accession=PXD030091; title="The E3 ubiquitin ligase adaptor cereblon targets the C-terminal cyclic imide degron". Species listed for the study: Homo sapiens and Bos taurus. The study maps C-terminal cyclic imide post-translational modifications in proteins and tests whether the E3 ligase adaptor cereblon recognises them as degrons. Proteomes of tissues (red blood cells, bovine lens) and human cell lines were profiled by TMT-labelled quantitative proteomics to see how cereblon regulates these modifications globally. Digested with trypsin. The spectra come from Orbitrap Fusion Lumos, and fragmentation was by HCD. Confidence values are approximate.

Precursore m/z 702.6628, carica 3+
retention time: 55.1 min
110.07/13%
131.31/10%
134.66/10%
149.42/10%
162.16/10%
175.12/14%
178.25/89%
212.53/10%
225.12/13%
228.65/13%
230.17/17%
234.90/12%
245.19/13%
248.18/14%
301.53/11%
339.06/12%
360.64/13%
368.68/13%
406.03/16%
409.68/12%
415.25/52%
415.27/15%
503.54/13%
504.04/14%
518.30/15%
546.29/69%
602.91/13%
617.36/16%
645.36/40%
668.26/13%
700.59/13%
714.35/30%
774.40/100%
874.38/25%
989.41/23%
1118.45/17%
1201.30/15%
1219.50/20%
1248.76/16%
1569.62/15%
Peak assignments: 175.12: y1; 714.35: y6; 874.38: y7; 989.41: y8; 1118.45: y9; 1219.50: y10; 415.25: b2; 546.29: b3; 645.36: b4; 774.40: b5; 518.30: a3; 617.36: a4; 110.07: imm(H); 230.17: cleaved tag
Best hit: (tmt)-GQMVEITEDC(cam)SSLHDR
Posterior probability: 0.99
Other possibilities: none close
Modified residues: a TMT 6/10/11-plex tag on the N-terminus and carbamidomethylation on C10
Formula: C82[13C]4H141N24[15N]O32S2
Theoretical neutral mass: 2104.9720 Da
Precursor mass error: -2.6 ppm
Explained intensity: 52%